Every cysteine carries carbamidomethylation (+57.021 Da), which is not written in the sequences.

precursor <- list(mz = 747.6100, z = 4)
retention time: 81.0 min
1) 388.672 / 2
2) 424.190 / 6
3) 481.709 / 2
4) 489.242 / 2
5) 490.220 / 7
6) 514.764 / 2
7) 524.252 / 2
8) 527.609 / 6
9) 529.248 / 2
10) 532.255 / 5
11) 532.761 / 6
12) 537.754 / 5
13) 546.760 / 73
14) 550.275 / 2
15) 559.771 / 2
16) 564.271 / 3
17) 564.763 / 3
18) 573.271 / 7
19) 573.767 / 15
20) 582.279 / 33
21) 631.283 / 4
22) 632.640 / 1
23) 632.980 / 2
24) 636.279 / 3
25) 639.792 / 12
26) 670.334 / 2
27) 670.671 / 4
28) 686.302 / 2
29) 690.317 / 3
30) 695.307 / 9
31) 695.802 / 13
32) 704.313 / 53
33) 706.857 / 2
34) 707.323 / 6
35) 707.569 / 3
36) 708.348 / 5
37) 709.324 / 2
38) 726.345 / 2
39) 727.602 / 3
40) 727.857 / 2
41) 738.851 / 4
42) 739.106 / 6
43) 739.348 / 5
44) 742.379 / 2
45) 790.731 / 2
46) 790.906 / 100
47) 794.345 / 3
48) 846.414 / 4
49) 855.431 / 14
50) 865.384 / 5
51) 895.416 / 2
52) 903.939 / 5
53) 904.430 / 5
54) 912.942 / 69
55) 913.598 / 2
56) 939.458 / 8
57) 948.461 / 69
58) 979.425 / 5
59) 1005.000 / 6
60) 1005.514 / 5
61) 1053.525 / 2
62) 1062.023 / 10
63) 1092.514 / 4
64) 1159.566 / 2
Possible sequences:
  RSSSAM(+15.99)ASANLADEPAPDVEAEDGRLGVR 90%
Calculated mass: 2986.4050 Da
Taxon: Mus musculus
Precursor neutral mass: 2986.411 Da
Ions assigned:
| m/z | ion |
|---|---|
| 706.86 | y13++ |
| 742.38 | y14++ +A |
| 790.91 | y15++ +P |
| 527.61 | y15+++ |
| 855.43 | y16++ +E |
| 912.94 | y17++ +D |
| 948.46 | y18++ +A |
| 632.64 | y18+++ |
| 1005.00 | y19++ +L |
| 670.33 | y19+++ |
| 1062.02 | y20++ +N |
| 708.35 | y20+++ |
| 489.24 | b5 |
| 636.28 | b6 +M(+15.99) |
| 707.32 | b7 +A |
| 794.35 | b8 +S |
| 865.38 | b9 +A |
| 979.43 | b10 +N |
| 490.22 | b10++ |
| 1092.51 | b11 +L |
| 546.76 | b11++ |
| 582.28 | b12++ +A |
| 639.79 | b13++ +D |
| 704.31 | b14++ +E |
| 846.41 | y16-H2O++ |
| 903.94 | y17-H2O++ |
| 904.43 | y17-NH3++ |
| 939.46 | y18-H2O++ |
| 388.67 | b8-H2O++ |
| 424.19 | b9-H2O++ |
| 481.71 | b10-NH3++ |
| 537.75 | b11-H2O++ |
| 573.27 | b12-H2O++ |
| 573.77 | b12-NH3++ |
| 631.28 | b13-NH3++ |
| 695.31 | b14-H2O++ |
| 695.80 | b14-NH3++ |
| 632.98 | y18+++ iso1 |
| 670.67 | y19+++ iso1 |

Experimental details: The specimen is from Mus musculus. Sample details: run type: fraction series; strain: C57BL/6; material: cerebellum; extract: synaptosome fraction; treatment: DSSO cross-linking; fraction: SCX fraction 18. Proteins were proteolysed with trypsin. Acquisition: CID on LTQ Orbitrap Elite.